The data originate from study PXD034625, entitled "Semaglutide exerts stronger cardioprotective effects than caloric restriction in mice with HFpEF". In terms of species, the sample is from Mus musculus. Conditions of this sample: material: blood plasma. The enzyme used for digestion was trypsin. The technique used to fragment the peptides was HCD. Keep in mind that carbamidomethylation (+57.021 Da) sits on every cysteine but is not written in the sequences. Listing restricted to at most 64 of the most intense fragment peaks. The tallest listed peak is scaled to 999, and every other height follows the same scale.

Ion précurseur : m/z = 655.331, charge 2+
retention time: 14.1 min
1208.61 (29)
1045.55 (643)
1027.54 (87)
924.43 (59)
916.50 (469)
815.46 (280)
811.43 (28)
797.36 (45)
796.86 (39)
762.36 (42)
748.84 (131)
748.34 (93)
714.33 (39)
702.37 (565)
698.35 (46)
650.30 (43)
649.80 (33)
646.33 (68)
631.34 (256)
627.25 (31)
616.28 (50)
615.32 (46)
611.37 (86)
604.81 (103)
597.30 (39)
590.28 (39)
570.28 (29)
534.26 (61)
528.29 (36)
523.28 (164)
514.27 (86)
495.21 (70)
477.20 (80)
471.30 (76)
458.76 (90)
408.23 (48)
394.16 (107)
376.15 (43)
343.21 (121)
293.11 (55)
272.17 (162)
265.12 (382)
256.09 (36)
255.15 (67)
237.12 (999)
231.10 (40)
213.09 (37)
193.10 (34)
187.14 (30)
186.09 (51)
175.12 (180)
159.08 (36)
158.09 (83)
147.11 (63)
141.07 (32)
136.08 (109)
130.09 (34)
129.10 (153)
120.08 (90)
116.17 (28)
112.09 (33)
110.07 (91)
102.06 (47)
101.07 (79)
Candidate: TYETLACKAPR, high
Mods: only the fixed ones
Molecular formula: C56H92N16O18S
Monoisotopic mass: 1308.6496 Da
Explained intensity: 76%
Bond coverage: 10 of 10
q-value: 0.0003
From protein: Alpha-1B-glycoprotein (A1bg, Q19LI2)
Residues: 239-249
Measured neutral mass: 1308.647 Da
Order not shown by the fragments: none
Assignments:
1208.61 (29) = y10
1045.55 (643) = y9
1027.54 (87) = y9-H2O
924.43 (59) = none
916.50 (469) = y8
815.46 (280) = y7
811.43 (28) = none
797.36 (45) = none
796.86 (39) = none
762.36 (42) = none
748.84 (131) = none
748.34 (93) = none
714.33 (39) = none
702.37 (565) = y6
698.35 (46) = none
650.30 (43) = none
649.80 (33) = none
646.33 (68) = precursor-H2O 2+
631.34 (256) = y5
627.25 (31) = none
616.28 (50) = none
615.32 (46) = none
611.37 (86) = none
604.81 (103) = y10 2+
597.30 (39) = none
590.28 (39) = b5-H2O
570.28 (29) = none
534.26 (61) = none
528.29 (36) = none
523.28 (164) = y9 2+
514.27 (86) = y9-H2O 2+
495.21 (70) = b4
477.20 (80) = b4-H2O
471.30 (76) = y4
458.76 (90) = y8 2+
408.23 (48) = y7 2+
394.16 (107) = b3
376.15 (43) = b3-H2O
343.21 (121) = y3
293.11 (55) = int YE
272.17 (162) = y2
265.12 (382) = b2
256.09 (36) = none
255.15 (67) = y2-NH3
237.12 (999) = a2
231.10 (40) = int ET
213.09 (37) = int ET-H2O
193.10 (34) = none
187.14 (30) = none
186.09 (51) = none
175.12 (180) = y1
159.08 (36) = none
158.09 (83) = y1-NH3
147.11 (63) = none
141.07 (32) = none
136.08 (109) = imm. Y
130.09 (34) = none
129.10 (153) = none
120.08 (90) = none
116.17 (28) = none
112.09 (33) = imm. R-NH3
110.07 (91) = none
102.06 (47) = imm. E
101.07 (79) = none